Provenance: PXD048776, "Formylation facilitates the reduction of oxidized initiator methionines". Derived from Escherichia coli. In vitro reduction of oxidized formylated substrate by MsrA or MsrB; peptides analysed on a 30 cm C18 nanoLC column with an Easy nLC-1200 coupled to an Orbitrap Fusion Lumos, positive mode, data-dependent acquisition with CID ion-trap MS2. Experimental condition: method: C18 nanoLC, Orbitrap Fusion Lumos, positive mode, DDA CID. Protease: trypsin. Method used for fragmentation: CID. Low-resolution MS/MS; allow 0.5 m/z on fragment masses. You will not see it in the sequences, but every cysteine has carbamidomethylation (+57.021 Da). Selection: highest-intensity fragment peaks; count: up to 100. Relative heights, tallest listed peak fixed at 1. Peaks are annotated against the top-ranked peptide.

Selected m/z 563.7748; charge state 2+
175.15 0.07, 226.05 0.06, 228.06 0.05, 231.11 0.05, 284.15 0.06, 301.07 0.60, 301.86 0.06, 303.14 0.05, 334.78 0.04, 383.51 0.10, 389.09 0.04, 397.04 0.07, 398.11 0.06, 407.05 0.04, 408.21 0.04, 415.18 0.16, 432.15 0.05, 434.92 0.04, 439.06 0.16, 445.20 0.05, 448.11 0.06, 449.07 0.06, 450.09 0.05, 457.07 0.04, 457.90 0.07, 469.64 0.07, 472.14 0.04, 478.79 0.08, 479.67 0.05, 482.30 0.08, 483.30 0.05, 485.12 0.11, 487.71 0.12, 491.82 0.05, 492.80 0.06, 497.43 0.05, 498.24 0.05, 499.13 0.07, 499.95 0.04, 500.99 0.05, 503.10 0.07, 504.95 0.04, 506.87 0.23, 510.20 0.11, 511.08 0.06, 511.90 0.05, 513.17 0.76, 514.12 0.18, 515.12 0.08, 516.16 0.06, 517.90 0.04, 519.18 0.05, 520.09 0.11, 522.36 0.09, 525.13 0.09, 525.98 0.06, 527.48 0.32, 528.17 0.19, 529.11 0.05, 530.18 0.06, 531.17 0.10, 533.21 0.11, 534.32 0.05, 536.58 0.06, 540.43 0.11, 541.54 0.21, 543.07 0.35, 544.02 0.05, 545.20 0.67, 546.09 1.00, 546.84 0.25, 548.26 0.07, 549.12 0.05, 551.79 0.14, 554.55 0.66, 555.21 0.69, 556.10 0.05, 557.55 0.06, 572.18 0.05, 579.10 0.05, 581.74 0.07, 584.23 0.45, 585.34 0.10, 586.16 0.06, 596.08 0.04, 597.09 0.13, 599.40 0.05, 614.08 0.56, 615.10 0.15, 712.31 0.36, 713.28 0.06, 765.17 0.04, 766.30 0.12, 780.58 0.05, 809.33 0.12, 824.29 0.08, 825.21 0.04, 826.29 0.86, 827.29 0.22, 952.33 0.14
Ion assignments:
y1 175.15
y2 303.14
y4 513.17
y5 584.23
y6 712.31
y7 826.29
y8²⁺ 482.30
b2 301.07
b3 415.18
b4 543.07
b5 614.08
b7 824.29
b8 952.33
y7-NH3 809.33
b3-H2O 397.04
b4-H2O 525.13
b5-H2O 596.08
b5-NH3 597.09
precursor-H2O²⁺ 555.21
y4+i 514.12
b4+i 544.02
y5+i 585.34
b5+i 615.10
y6+i 713.28
b7+i 825.21
y7+i 827.29
Peptide matches:
  M(+31.99)HNQAPIQR (0.75)
  none of these (0.25)
Neutral mass: 1125.535 Da